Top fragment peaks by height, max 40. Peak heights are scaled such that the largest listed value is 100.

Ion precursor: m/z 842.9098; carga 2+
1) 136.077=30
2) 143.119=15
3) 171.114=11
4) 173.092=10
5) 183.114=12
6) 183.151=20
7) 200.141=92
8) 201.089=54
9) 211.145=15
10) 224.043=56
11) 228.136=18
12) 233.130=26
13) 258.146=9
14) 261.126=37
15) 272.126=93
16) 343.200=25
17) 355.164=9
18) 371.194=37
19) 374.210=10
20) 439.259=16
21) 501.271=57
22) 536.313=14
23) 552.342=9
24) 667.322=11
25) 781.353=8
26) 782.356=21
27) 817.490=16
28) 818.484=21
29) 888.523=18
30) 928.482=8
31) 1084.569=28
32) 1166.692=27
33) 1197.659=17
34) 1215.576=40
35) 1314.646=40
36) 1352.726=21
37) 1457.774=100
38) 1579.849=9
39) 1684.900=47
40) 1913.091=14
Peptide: unassigned

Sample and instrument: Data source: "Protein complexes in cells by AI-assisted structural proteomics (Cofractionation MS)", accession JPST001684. The origin of the sample is Bacillus subtilis subsp. subtilis str. 168. The proteins had been digested by trypsin. Mass spectrometer: Q Exactive.